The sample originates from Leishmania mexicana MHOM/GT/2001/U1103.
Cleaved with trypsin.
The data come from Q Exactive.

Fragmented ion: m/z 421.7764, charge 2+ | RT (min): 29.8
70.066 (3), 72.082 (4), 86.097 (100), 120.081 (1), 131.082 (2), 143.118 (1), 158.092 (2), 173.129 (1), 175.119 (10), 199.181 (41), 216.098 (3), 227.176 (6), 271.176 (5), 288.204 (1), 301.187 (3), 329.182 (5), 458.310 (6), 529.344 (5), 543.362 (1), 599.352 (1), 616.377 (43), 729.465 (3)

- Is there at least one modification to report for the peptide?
  Nope.

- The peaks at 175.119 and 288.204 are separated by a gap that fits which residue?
  Here the gap is 113.085, a match for leucine or isoleucine (L/I) with its residue mass of 113.084.

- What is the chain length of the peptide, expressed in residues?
  Number of residues: 8.

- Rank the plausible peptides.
  LISAGIIR (prob. 99%)

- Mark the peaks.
  86.097 -> immonium L/I; 616.377 -> y6; 199.181 -> a2; 175.119 -> y1; 458.310 -> y4; 227.176 -> b2; 271.176 -> y2-NH3; 329.182 -> internal-ISAG; 529.344 -> y5; 216.098 -> internal-SAG; 729.465 -> y7; 158.092 -> y1-NH3; 599.352 -> y6-NH3; 288.204 -> y2